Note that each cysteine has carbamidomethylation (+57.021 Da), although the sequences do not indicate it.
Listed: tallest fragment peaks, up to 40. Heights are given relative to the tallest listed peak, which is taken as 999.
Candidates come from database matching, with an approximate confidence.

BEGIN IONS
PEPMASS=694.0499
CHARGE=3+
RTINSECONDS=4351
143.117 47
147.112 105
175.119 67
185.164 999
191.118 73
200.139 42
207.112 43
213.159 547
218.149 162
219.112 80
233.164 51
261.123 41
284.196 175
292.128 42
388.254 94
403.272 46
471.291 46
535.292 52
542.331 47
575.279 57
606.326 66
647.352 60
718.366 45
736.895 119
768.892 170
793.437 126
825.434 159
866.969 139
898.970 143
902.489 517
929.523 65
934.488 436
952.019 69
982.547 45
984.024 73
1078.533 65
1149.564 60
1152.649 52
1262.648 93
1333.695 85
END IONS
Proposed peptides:
1. IVAFINEFRAEALAM(+15.99)GLAK 98%
Mods: oxidation on M15
Elemental formula: C95H154N24O26S
Calculated monoisotopic mass: 2079.1187 Da
Mass error: +4.4 ppm
Intensity explained: 66%
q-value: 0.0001
Neutral mass: 2079.128 Da
Stretches of unproven order: N6-E7, F8-L13, G16-L17
Annotation: y1 = 147.11, a2 = 185.16, int(AF-CO) = 191.12, y2-H2O = 200.14, b2 = 213.16, y2 = 218.15, int(AF) = 219.11, b3 = 284.20, y4 = 388.25, y5-CH4SO = 471.29, y5 = 535.29, y6-CH4SO = 542.33, y6 = 606.33, y12++ = 647.35, y14-CH4SO++ = 736.90, y14++ = 768.89, y15-CH4SO++ = 793.44, y15++ = 825.43, y16-CH4SO++ = 866.97, y16++ = 898.97, y18-CH4SO++ = 952.02, y18++ = 984.02

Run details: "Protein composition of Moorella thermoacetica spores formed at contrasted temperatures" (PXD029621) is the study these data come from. Sample source (organism): Moorella thermoacetica ATCC 39073. The peptides result from digestion with trypsin. Recorded with HCD fragmentation (instrument: Exactive Plus).